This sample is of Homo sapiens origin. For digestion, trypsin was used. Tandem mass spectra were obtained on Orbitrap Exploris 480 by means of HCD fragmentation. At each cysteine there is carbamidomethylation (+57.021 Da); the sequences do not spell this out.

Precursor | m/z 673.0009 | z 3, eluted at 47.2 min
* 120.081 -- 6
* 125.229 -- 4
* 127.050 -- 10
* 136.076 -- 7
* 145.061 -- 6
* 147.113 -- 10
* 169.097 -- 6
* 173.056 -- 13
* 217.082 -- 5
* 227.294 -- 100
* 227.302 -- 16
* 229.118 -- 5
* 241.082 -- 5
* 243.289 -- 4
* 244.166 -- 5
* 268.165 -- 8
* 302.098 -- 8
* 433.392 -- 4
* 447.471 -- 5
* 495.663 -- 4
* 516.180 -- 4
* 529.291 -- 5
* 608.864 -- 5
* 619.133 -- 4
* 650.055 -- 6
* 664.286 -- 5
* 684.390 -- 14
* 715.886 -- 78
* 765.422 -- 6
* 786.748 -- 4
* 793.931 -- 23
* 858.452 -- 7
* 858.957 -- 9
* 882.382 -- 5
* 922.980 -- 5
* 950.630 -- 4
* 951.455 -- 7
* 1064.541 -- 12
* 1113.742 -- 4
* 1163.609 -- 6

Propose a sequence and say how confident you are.
GDEEGVPAVVIDM[+15.9949]SGLREK
Estimated probability: 99%

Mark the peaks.
145.061 -> a2 | 147.113 -> y1 | 169.097 -> int PA | 173.056 -> b2 | 229.118 -> int ID | 268.165 -> int VPA | 302.098 -> b3 | 715.886 -> y13++ | 765.422 -> y14++ | 793.931 -> y15++ | 858.452 -> y16++ | 858.957 -> y16++ 13C | 922.980 -> y17++ | 951.455 -> y8 | 1064.541 -> y9 | 1163.609 -> y10

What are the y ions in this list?
y1, y8, y9, y10, y13, y14, y15, y16 and y17.

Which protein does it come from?
Plastin-2 (LCP1, P13796), residues 310 to 328.